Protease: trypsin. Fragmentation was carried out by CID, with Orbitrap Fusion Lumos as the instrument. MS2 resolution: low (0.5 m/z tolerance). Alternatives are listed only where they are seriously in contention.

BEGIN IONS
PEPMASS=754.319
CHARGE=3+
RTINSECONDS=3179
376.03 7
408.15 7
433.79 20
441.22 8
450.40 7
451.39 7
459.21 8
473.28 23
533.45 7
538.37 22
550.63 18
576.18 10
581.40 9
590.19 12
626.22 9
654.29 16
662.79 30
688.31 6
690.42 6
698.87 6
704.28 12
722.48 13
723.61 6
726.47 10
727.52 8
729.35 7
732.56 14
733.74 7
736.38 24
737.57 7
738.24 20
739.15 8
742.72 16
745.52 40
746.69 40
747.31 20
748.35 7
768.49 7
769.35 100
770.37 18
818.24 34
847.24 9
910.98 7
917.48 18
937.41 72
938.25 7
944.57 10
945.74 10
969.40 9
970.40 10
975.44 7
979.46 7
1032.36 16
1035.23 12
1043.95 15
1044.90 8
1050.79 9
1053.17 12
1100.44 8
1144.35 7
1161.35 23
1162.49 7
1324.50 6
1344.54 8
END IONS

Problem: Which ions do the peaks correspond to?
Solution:
441.22 y3
590.19 y4
704.28 y5
818.24 y6
917.48 y7
459.21 y7^2+
1032.36 y8
1161.35 y9
581.40 y9^2+
1324.50 y10
662.79 y10^2+
654.29 b3
769.35 b4
433.79 b5^2+
937.41 b6
1100.44 b7
1344.54 b9
722.48 b10^2+
910.98 b13^2+
979.46 b14^2+
1043.95 b15^2+
1144.35 y9-NH3
970.40 b14-H2O^2+
626.22 a3
770.37 b4 isotope
938.25 b6 isotope
1162.49 y9 isotope

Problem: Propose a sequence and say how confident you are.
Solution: {"[TMTpro]-C[Methylthio]VTDPAYEDVNNC[Methylthio]HER": 0.99}

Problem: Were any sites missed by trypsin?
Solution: There are none.

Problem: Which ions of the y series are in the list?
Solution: y3, y4, y5, y6, y7, y8, y9 and y10.

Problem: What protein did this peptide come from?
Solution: Pre-mRNA-splicing factor SYF1 (XAB2, Q9HCS7), residues 86 to 101.

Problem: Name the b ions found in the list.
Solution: b3, b4, b5, b6, b7, b9, b10, b13, b14 and b15.